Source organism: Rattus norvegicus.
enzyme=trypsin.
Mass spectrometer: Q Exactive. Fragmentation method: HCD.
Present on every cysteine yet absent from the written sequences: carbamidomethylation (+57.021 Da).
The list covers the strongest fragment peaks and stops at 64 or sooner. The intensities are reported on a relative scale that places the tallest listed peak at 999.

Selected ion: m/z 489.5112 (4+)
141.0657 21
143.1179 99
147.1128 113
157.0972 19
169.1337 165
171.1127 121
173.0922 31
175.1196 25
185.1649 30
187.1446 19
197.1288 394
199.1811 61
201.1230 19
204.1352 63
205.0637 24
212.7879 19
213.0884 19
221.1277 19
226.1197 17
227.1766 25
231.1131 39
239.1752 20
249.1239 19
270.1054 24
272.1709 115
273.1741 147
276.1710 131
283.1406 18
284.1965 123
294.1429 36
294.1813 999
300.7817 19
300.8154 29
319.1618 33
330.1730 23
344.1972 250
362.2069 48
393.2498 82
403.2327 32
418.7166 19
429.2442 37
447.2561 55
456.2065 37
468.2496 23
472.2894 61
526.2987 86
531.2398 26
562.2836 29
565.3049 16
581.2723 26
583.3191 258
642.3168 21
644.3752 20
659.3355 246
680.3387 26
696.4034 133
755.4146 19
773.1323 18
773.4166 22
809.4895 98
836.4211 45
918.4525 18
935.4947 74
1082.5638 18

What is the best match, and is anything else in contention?
KEGHEVVGVFTIPDKDGK [0.99]

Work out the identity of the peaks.
147.1128 is y1, 204.1352 is y2, 319.1618 is y3, 447.2561 is y4, 562.2836 is y5, 659.3355 is y6, 330.1730 is y6++, 581.2723 is b5, 680.3387 is b6, 836.4211 is b8, 418.7166 is b8++, 935.4947 is b9, 468.2496 is b9++, 1082.5638 is b10, 429.2442 is y4-H2O

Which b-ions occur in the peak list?
b5, b6, b8, b9 and b10.